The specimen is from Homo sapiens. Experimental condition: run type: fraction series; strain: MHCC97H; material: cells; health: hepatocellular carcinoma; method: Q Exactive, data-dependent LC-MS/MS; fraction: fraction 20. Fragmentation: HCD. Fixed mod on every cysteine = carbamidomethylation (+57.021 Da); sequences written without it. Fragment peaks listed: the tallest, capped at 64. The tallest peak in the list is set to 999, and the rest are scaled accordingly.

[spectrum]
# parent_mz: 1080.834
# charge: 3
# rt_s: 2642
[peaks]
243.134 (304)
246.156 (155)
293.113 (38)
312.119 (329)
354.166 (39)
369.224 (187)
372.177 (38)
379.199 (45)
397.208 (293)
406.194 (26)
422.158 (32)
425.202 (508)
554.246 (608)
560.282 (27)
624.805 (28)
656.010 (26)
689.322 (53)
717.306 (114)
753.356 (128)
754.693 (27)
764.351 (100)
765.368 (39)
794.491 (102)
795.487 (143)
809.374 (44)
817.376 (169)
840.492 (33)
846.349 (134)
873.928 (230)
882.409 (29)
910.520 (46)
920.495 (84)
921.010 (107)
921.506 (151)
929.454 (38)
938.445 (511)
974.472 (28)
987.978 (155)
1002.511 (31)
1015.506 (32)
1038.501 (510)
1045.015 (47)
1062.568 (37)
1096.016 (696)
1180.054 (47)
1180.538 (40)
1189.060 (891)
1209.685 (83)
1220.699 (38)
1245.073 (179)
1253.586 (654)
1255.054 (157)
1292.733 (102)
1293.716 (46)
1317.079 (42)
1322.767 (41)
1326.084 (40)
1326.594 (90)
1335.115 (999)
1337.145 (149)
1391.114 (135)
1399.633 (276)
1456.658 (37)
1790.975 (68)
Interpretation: QAELEYEWDTVELQQEEQARPEYEAR via the M+1 peak (65%) or Q[Deamidated]AELEYEWDTVELQQEEQARPEYEAR (20%)
Organism: Homo sapiens
Peak annotations, taking the likeliest candidate: 243.13 int(EL), 246.16 y2, 293.11 int(EY), 312.12 b3-NH3, 354.17 int(ELE-H2O), 372.18 int(ELE), 422.16 int(EYE), 425.20 b4-NH3, 554.25 b5-NH3, 560.28 y9²⁺, 624.81 y10²⁺, 689.32 y11²⁺, 717.31 b6-NH3, 753.36 y12²⁺, 764.35 y6, 817.38 y13²⁺, 846.35 b7-NH3, 873.93 y14²⁺, 929.45 y15-H2O²⁺, 938.45 y15²⁺, 974.47 y8-NH3, 987.98 y16²⁺, 1038.50 y17²⁺, 1096.02 y18²⁺, 1180.05 y19-H2O²⁺, 1180.54 y19-NH3²⁺, 1189.06 y19²⁺, 1245.07 y20-NH3²⁺, 1253.59 y20²⁺, 1326.08 y21-H2O²⁺, 1326.59 y21-NH3²⁺, 1335.12 y21²⁺, 1391.11 y22-NH3²⁺, 1399.63 y22²⁺